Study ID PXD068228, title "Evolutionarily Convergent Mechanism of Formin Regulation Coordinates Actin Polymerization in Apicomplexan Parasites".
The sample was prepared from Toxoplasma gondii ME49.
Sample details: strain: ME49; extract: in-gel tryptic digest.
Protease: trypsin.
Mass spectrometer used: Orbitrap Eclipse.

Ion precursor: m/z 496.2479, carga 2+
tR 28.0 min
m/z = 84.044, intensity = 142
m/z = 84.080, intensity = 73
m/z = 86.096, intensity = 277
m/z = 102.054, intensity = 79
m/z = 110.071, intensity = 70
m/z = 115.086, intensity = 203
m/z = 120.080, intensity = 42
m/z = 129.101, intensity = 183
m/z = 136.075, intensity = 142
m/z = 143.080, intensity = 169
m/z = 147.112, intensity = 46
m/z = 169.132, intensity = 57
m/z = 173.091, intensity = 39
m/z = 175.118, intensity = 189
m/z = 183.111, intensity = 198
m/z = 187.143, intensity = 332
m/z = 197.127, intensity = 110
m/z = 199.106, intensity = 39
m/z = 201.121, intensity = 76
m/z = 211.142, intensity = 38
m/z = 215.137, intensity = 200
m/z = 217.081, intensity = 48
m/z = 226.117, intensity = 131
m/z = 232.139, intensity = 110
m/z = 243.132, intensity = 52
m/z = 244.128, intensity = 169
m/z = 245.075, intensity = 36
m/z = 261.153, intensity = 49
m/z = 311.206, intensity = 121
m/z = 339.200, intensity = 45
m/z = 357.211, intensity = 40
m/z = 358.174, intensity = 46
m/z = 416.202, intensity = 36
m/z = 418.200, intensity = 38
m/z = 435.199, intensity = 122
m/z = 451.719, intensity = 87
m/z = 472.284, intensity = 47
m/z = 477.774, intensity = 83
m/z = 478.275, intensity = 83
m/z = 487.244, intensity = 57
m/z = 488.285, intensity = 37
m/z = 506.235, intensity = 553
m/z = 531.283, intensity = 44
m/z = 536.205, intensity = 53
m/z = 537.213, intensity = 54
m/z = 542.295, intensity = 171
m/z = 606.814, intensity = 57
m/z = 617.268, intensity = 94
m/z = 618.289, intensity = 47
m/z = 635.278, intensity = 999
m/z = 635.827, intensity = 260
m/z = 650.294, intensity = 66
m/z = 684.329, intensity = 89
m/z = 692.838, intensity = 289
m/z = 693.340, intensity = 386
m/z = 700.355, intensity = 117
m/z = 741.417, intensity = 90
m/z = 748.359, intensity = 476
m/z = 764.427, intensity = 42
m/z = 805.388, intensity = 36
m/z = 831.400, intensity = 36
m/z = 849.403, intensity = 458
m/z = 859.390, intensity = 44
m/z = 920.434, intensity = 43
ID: AATLEAMER
How sure: secure
Could also be: none
Mods: none | Calculated mass: 990.4804 Da | Mass error: +0.8 ppm | Protein match: Ankyrin repeat-containing protein (TGME49_216680, S8EQB0) | Residues: 349-357 | Protein's organism: Toxoplasma gondii | Observed mass: 990.481 Da | Order not fixed by the main ion series: M7-E8
Fragment assignments: 84.044 immonium E-H2O | 86.096 immonium L/I | 102.054 immonium E | 115.086 a2 | 143.080 b2 | 173.091 int. AT | 175.118 y1 | 187.143 int. TL-CO | 197.127 int. TL-H2O | 215.137 int. TL | 226.117 b3-H2O | 243.132 int. LE | 244.128 b3 | 339.200 b4-H2O | 357.211 b4 | 416.202 y7-H2O(2+) | 435.199 y3 | 451.719 y8-H2O(2+) | 487.244 parent-H2O(2+) | 506.235 y4 | 617.268 y5-H2O | 635.278 y5 | 748.359 y6 | 831.400 y7-H2O | 849.403 y7 | 920.434 y8